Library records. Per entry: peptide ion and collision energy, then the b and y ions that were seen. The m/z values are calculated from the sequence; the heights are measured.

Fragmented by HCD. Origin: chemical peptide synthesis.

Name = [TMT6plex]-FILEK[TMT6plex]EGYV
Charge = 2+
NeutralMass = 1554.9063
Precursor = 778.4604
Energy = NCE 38
mass | Relative intensity | annotation
377.24 | 100 | b1
490.32 | 73 | b2
545.36 | 20 | b5++
603.41 | 41 | b3
609.88 | 45 | b6++
638.39 | 34 | b7++
719.92 | 31 | b8++
732.45 | 51 | b4
824.47 | 40 | y5
953.51 | 32 | y6
1066.60 | 42 | y7
1179.68 | 29 | y8

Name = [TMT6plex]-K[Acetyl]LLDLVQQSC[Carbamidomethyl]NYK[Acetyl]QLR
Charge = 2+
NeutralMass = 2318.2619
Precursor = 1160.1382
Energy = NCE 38
mass | Relative intensity | annotation
175.12 | 20 | y1
288.20 | 6 | y2
400.28 | 98 | b1
416.26 | 8 | y3
513.36 | 45 | b2
586.37 | 5 | y4
626.44 | 22 | b3
741.47 | 100 | b4
749.43 | 6 | y5
854.55 | 39 | b5
863.47 | 8 | y6
953.62 | 31 | b6
1023.50 | 4 | y7
1081.68 | 10 | b7
1110.54 | 12 | y8
1209.74 | 5 | b8
1238.59 | 8 | y9
1366.65 | 19 | y10
1465.72 | 11 | y11
1578.81 | 16 | y12
1693.83 | 7 | y13
1806.92 | 4 | y14
1920.00 | 3 | y15

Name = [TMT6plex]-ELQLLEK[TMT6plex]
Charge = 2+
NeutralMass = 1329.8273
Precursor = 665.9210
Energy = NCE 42
mass | Relative intensity | annotation
359.21 | 100 | b1
376.28 | 53 | y1
430.28 | 2 | y5++
472.30 | 47 | b2
505.32 | 36 | y2
600.36 | 90 | b3
618.40 | 33 | y3
713.44 | 44 | b4
731.49 | 23 | y4
826.52 | 19 | b5
859.55 | 9 | y5
955.57 | 11 | b6
972.63 | 10 | y6

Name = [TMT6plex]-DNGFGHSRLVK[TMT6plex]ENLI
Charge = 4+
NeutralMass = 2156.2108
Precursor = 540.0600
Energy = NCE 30
mass | Relative intensity | annotation
132.10 | 13 | y1
245.19 | 5 | y2
345.20 | 6 | b1
367.52 | 1 | b8+++
429.21 | 3 | b6++
438.24 | 2 | b10+++
459.24 | 3 | b2
479.96 | 9 | y10+++
488.27 | 1 | y4
498.97 | 3 | y11+++
516.26 | 24 | b3
547.99 | 3 | y12+++
550.78 | 1 | b8++
557.32 | 8 | b11+++
600.34 | 13 | b12+++
605.01 | 3 | y14+++
607.40 | 1 | y8++
638.35 | 100 | b13+++
650.91 | 15 | y9++
663.33 | 4 | b4
676.05 | 53 | b14+++
719.44 | 8 | y10++
720.35 | 7 | b5
747.95 | 20 | y11++

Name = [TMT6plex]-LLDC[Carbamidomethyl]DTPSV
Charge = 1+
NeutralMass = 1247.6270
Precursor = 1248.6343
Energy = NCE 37
mass | Relative intensity | annotation
205.12 | 4 | y2
302.17 | 10 | y3
343.25 | 86 | b1
403.22 | 2 | y4
456.34 | 33 | b2
571.37 | 90 | b3
731.40 | 11 | b4
846.42 | 100 | b5
947.47 | 11 | b6
1131.56 | 2 | b8

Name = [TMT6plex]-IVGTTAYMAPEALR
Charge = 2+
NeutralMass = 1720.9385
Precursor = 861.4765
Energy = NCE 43
mass | Relative intensity | annotation
175.12 | 71 | y1
288.20 | 7 | y2
343.25 | 100 | b1
359.24 | 39 | y3
394.21 | 2 | y7++
442.32 | 31 | b2
488.28 | 2 | y4
499.34 | 17 | b3
585.34 | 21 | y5
600.39 | 13 | b4
656.37 | 10 | y6
701.44 | 20 | b5
772.48 | 33 | b6
787.41 | 6 | y7
935.54 | 22 | b7
950.48 | 5 | y8
1021.51 | 5 | y9
1066.58 | 6 | b8
1122.56 | 4 | y10
1137.62 | 3 | b9
1223.61 | 2 | y11
1280.63 | 9 | y12
1379.70 | 8 | y13
1547.83 | 2 | b13